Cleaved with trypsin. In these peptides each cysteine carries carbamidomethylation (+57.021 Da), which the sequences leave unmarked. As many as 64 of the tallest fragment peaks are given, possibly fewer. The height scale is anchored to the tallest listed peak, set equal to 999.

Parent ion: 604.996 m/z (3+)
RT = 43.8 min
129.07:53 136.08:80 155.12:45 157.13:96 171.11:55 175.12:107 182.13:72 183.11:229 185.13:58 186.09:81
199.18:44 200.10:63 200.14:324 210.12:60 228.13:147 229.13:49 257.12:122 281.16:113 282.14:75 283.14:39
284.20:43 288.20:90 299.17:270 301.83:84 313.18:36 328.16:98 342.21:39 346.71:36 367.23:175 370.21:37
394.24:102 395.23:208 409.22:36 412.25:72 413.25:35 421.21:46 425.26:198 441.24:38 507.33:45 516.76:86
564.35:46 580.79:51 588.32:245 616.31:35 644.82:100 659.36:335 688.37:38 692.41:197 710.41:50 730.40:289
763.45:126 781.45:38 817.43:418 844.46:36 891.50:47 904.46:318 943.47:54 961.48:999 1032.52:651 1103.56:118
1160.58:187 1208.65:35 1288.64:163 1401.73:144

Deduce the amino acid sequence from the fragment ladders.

Precursor (3+) at m/z 604.996: neutral mass 1811.966 Da.

y series (read from the C-terminus; start 19.018, water plus a proton):
y1 175.12: +156.10 = R
y2 288.20: +113.08 = L/I
y3 425.26: +137.06 = H
y4 588.32: +163.06 = Y
y5 659.36: +71.04 = A
y6 730.40: +71.04 = A
y7 817.43: +87.03 = S
y8 904.46: +87.03 = S
y9 961.48: +57.02 = G
y10 1032.52: +71.04 = A
y11 1103.56: +71.04 = A
y12 1160.58: +57.02 = G
y(n) 1288.64: +128.06 = a mass that would fit Q, or A + G
y(n) 1401.73: +113.09 = L/I
MH+ - last y ion: 411.24 = a gap, left open

b series, N-terminal end first, starting from the mass of a proton (1.007):
b2 228.13: +227.12 = a mass that would fit A + R, or L/I + N, or Q + V
b3 299.17: +71.04 = A
b4 412.25: +113.08 = L/I
b(n) 710.41: +298.16 = a gap, left open
b(n) 781.45: +71.04 = A

Together the steps give [227.12 Da]ALL[128.06 Da]GAAGSSAAYHLR, with each open stretch written as its mass. Each L may be isoleucine.

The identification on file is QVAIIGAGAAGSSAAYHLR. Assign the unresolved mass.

QV accounts for the 227.12 gap (calc. 227.127).
GA accounts for the 128.06 gap (calc. 128.059).
Total: 1811.964 Da calculated, 1811.966 Da from the precursor.

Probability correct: 99%
Interpreted peaks: y1 at 175.12, y2 at 288.20, y3 at 425.26, y4 at 588.32, y5 at 659.36, y6 at 730.40, y7 at 817.43, y7(2+) at 409.22, y8 at 904.46, y9 at 961.48, y10 at 1032.52, y10(2+) at 516.76, y11 at 1103.56, y12 at 1160.58, y12(2+) at 580.79, y13(2+) at 616.31, y14 at 1288.64, y14(2+) at 644.82, y15 at 1401.73, b2 at 228.13, b3 at 299.17, b4 at 412.25, b8 at 710.41, b9 at 781.45, y9-18 at 943.47, b2-18 at 210.12, b3-18 at 281.16, b3-17 at 282.14, b4-18 at 394.24, b4-17 at 395.23, b5-18 at 507.33, b6-18 at 564.35, b8-18 at 692.41, b9-18 at 763.45, b11-18 at 891.50, a2 at 200.14, internal GA at 129.07, internal AI-28 at 157.13, internal VA at 171.11, internal AI at 185.13, internal GAG at 186.09, internal GAGA at 257.12, internal VAI at 284.20, immonium Y at 136.08